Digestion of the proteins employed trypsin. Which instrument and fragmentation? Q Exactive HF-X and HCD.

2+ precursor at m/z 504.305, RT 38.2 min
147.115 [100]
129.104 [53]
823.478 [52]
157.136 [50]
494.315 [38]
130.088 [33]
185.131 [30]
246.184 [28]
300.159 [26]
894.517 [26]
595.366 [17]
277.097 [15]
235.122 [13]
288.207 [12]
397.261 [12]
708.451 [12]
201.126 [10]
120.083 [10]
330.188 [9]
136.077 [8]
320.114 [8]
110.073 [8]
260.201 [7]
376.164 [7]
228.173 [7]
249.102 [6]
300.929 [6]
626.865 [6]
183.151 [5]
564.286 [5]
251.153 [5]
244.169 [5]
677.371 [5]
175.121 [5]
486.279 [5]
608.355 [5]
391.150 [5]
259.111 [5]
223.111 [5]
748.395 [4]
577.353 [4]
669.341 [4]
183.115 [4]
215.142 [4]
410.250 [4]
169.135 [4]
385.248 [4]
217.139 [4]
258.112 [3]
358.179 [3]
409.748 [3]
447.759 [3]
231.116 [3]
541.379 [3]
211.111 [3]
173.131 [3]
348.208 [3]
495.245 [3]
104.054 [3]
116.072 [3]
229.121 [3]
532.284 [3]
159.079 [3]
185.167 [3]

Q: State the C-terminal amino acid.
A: K = lysine.

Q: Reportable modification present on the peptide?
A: The answer is no.

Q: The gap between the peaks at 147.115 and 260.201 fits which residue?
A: Peak-to-peak difference 113.086; matches leucine or isoleucine (L/I), residue mass 113.084.

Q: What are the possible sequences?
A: LADITPHLK
Chance of being right: 99%

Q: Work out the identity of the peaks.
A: 110.073 is imm H, 129.104 is y1-18, 130.088 is y1-17, 147.115 is y1, 157.136 is a2, 185.131 is b2, 201.126 is int(DI-28), 215.142 is int(IT), 229.121 is int(DI), 235.122 is int(PH), 251.153 is int(HL), 260.201 is y2, 300.159 is b3, 348.208 is int(PHL), 397.261 is y3, 447.759 is y8^2+, 494.315 is y4, 577.353 is y5-18, 595.366 is y5, 708.451 is y6, 823.478 is y7, 894.517 is y8

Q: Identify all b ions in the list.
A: b2 and b3.

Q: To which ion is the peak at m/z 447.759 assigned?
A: At m/z 447.759 the ion is y8^2+, which denotes the last 8 residues (ADITPHLK), charge 2+.